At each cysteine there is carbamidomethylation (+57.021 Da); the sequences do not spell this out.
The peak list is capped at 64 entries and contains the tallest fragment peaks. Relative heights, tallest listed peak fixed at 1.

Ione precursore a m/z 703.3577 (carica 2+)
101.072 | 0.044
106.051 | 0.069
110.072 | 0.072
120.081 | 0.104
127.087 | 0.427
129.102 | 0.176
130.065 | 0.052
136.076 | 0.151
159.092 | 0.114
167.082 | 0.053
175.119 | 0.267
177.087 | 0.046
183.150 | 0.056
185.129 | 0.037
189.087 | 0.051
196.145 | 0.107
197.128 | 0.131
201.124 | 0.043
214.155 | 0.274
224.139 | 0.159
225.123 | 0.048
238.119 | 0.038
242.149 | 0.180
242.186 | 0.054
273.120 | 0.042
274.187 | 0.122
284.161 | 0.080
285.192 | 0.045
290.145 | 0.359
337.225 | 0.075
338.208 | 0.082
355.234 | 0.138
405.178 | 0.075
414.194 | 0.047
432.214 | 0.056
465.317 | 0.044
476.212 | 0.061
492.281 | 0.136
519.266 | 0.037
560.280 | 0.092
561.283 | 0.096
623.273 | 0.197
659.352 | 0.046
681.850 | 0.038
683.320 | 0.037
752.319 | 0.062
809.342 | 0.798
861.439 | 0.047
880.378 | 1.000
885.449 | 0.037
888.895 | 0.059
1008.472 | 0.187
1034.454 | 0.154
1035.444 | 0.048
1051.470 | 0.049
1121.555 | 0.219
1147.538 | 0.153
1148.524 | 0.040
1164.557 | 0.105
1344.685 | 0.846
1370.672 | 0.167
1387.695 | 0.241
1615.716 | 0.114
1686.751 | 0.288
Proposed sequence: QLLK[+43.0058]AGEFADDR - 90%
Backbone bonds with an ion: 9 of 11; Protein match: Cytosol aminopeptidase (pepA, O68822); Species: Pseudomonas aeruginosa; Residues the ladder does not order: Q1-L2, A9-D10
Matched peaks: 101.072 is a1, 120.081 is imm(F), 175.119 is y1, 214.155 is a2, 224.139 is b2-H2O, 225.123 is b2-NH3, 242.149 is b2, 273.120 is y2-NH3, 285.192 is internal LK[+43.0058], 290.145 is y2, 337.225 is b3-H2O, 338.208 is b3-NH3, 355.234 is b3, 405.178 is internal AGEF, 476.212 is y4, 623.273 is y5, 752.319 is y6, 809.342 is y7, 880.378 is y8, 1034.454 is y9-NH3, 1051.470 is y9, 1147.538 is y10-NH3, 1164.557 is y10

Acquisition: Taxonomy: Pseudomonas aeruginosa BWHPSA046. Experimental condition: strain: PAO1; material: total cell lysate; extract: streptavidin enrichment of desthiobiotin-clicked proteins. Proteolysis was carried out with trypsin. Mass spectrometer used: Q Exactive Plus. Multiply charged fragments may be listed at their singly charged m/z, since the data were charge-deconvoluted.